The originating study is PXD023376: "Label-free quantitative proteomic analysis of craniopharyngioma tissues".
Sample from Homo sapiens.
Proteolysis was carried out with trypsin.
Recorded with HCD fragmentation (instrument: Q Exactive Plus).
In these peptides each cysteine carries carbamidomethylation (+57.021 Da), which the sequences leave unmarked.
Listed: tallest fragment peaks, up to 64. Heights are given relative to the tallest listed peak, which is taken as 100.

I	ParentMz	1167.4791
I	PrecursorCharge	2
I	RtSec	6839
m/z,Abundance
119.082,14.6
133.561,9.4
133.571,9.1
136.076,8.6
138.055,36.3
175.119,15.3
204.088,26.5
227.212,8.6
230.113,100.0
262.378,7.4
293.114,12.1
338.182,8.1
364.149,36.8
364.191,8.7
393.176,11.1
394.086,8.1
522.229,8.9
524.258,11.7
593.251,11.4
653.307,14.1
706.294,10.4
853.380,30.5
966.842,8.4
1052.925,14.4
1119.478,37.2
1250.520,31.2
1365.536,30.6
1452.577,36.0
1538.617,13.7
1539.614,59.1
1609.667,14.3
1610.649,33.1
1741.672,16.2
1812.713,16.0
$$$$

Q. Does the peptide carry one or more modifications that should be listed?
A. Yes, report deamidation on N10.

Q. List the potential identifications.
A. {"TQYEAMASSN[Deamidated]MHEAEEWYR": "99%"}

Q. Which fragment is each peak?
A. 175.119 -> y1 +R, 338.182 -> y2 +Y, 524.258 -> y3 +W, 653.307 -> y4 +E, 853.380 -> y6 +AE, 1119.478 -> y8 +HE, 1250.520 -> y9 +M, 1365.536 -> y10 +N[Deamidated], 1452.577 -> y11 +S, 1539.614 -> y12 +S, 1610.649 -> y13 +A, 1741.672 -> y14 +M, 1812.713 -> y15 +A, 1052.925 -> y17++ +YE, 230.113 -> b2 +TQ, 393.176 -> b3 +Y, 522.229 -> b4 +E, 593.251 -> b5 +A, 706.294 -> b6-H2O, 293.114 -> internal YE, 364.149 -> internal YEA, 136.076 -> imm Y

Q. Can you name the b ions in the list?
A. b2, b3, b4 and b5.